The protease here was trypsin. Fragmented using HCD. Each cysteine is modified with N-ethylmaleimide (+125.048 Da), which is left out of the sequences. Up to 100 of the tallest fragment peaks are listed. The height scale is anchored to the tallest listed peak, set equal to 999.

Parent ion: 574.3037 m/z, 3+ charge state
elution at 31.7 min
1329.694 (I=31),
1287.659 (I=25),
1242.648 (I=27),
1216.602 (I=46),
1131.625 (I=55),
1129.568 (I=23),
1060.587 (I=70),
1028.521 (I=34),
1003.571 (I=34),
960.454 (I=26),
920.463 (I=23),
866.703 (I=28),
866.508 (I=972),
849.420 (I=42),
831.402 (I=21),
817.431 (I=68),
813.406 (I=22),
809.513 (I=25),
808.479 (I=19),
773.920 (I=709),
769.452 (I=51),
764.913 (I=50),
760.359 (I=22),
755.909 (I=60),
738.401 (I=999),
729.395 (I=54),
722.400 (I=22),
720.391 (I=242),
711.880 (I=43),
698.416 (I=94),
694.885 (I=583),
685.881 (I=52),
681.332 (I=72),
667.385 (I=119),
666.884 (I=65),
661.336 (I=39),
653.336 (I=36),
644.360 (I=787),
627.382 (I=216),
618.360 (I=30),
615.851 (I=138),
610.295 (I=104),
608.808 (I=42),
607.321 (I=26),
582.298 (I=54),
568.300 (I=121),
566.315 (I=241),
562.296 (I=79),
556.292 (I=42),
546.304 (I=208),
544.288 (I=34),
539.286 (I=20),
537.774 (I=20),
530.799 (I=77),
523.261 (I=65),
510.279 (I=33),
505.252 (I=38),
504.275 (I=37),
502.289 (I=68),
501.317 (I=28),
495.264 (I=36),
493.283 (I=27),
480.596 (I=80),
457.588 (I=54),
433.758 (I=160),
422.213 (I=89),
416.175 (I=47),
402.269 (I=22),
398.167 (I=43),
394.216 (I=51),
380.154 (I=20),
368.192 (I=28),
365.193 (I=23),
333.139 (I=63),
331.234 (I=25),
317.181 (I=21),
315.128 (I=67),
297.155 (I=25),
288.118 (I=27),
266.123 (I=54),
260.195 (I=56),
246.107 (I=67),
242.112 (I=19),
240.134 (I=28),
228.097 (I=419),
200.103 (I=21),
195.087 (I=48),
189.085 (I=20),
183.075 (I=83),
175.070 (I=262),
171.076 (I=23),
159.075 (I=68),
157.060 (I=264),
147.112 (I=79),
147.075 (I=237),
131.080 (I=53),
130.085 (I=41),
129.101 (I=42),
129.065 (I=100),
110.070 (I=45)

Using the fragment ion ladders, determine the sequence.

For the precursor at m/z 574.3037 in charge state 3+, the neutral mass is 1719.889 Da.

Stepping through the y ions from the C-terminus, beginning from water plus a proton (19.018):
y1 147.112: +128.094 = K
y2 260.195: +113.083 = L/I
y3 331.234: +71.039 = A
y4 402.269: +71.035 = A
y(n) 627.382: +225.113 = a gap consistent with P + Q
y(n) 698.416: +71.034 = A
y(n) 769.452: +71.036 = A
y(n) 866.508: +97.056 = P
y(n) 1003.571: +137.063 = H
y(n) 1060.587: +57.016 = G
y(n) 1131.625: +71.038 = A
From: last y ion; to: whole peptide (MH+); difference: 589.27 = an unassigned stretch

Stepping through the b ions from the N-terminus, beginning from a proton (1.007):
b2 175.070: +174.063 = tentatively S + S
b3 246.107: +71.037 = A
b4 333.139: +87.032 = S

Across the two ladders, b 333.139 to the complement of y 1131.625: 257.14 = a gap consistent with E + K, or R + T

Combined: <gap 174.063>AS<gap 257.14>AGHPAA<gap 225.113>AALK. These steps give only the mass of each gap. Leu and Ile weigh the same, so both are written L.

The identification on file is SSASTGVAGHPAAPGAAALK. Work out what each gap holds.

174.063: SS, 174.064 by calculation
257.14: TGV, 257.138 by calculation
225.113: PGA, 225.111 by calculation
Total: 1719.890 Da calculated, 1719.889 Da from the precursor.

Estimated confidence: 0.99
Annotation:
147.11 y1+ +K
260.20 y2+ +L
331.23 y3+ +A
402.27 y4+ +A
627.38 y7+ +PGA
698.42 y8+ +A
769.45 y9+ +A
866.51 y10+ +P
433.76 y10++
1003.57 y11+ +H
502.29 y11++
1060.59 y12+ +G
530.80 y12++
1131.63 y13+ +A
566.32 y13++
615.85 y14++ +V
644.36 y15++ +G
694.89 y16++ +T
738.40 y17++ +S
773.92 y18++ +A
817.43 y19++ +S
175.07 b2+ +SS
246.11 b3+ +A
333.14 b4+ +S
129.10 y1-H2O+
130.09 y1-NH3+
685.88 y16-H2O++
729.40 y17-H2O++
764.91 y18-H2O++
157.06 b2-H2O+
228.10 b3-H2O+
315.13 b4-H2O+
416.18 b5-H2O+
147.08 a2+
568.30 precursor-H2O+++
129.07 int AG
131.08 int SA-CO
159.08 int SA
171.08 int ST-H2O
189.09 int ST
195.09 int GH
200.10 int GAA
240.13 int PAA
266.12 int AGH
297.16 int AAPG
365.19 int VAGH
368.19 int PGAAA
110.07 immonium H